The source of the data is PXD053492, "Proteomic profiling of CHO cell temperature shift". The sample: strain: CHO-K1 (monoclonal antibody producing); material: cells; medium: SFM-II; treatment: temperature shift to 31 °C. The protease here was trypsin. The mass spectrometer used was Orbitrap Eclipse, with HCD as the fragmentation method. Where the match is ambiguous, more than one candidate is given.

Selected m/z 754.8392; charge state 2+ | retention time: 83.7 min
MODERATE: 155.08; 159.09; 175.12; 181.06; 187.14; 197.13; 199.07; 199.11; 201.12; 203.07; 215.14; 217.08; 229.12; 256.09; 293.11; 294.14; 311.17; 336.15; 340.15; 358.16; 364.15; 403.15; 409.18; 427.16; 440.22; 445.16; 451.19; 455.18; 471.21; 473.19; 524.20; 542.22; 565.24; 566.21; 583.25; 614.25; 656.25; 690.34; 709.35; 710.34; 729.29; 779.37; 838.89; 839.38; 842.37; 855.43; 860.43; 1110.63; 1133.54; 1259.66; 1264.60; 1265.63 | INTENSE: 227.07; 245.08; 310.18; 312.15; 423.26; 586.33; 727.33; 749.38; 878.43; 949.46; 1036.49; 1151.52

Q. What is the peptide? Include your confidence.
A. EDIDSAEYYLYK
Probability correct: 99%

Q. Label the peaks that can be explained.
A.
201.12 → int(DI-CO)
203.07 → int(DS)
217.08 → a2
227.07 → b2-H2O
229.12 → int(DI)
245.08 → b2
293.11 → int(EY)
310.18 → y2
340.15 → b3-H2O
358.16 → b3
403.15 → int(DSAE)
423.26 → y3
440.22 → int(YYL)
455.18 → b4-H2O
473.19 → b4
586.33 → y4
749.38 → y5
878.43 → y6
949.46 → y7
1036.49 → y8
1151.52 → y9
1264.60 → y10

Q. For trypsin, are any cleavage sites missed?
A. The peptide contains none.

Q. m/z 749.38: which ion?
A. At m/z 749.38 the ion is y5, which denotes the last 5 residues (YYLYK), charge 1+.

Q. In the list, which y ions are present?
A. y2, y3, y4, y5, y6, y7, y8, y9 and y10.